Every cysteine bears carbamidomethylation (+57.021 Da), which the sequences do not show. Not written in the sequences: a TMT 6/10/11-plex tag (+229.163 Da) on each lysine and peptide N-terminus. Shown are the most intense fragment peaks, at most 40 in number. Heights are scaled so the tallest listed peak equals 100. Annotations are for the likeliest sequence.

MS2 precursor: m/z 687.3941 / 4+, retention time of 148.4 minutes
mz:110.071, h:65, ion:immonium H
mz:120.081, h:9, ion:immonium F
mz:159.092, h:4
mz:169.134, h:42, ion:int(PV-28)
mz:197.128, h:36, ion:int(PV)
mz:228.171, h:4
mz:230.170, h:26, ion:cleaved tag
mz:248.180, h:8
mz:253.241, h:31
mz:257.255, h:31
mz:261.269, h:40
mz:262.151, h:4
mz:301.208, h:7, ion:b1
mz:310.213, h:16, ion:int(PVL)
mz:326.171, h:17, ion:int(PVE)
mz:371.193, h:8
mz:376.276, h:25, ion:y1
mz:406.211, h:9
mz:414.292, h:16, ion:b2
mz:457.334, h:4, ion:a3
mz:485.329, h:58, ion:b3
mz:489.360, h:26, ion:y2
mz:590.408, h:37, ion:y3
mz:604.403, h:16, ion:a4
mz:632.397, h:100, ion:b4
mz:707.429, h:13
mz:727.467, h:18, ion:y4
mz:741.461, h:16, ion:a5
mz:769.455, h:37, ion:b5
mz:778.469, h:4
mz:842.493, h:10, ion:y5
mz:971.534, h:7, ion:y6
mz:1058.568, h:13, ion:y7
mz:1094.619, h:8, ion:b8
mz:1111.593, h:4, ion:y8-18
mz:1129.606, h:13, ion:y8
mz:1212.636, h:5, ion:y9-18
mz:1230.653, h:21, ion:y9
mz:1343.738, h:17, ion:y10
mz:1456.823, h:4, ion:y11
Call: ALAFHPVEPVLLTASEDHTLK [99%]
Modifications: only the fixed ones | Chemical formula: C121[13C]8H206N28[15N]2O35 | Calculated mass: 2745.5471 Da | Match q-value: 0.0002 | Protein: Striatin 1/3/4 (MGAL_10B040147, A0A8B6GH05) | Residues the ladder does not order: P6-E8, P9-V10

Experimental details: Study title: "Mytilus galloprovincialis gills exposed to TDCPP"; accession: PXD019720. In terms of species, the sample is from Mytilus galloprovincialis. Sample details: run type: fraction series; material: gills; mixed conditions: control, solvent control (acetone) and TDCPP 10 µg/L at 7 and 28 days; extract: high pH reversed-phase peptide fraction; fraction: fraction 7. Protease: trypsin. Source instrument: LTQ Orbitrap Elite.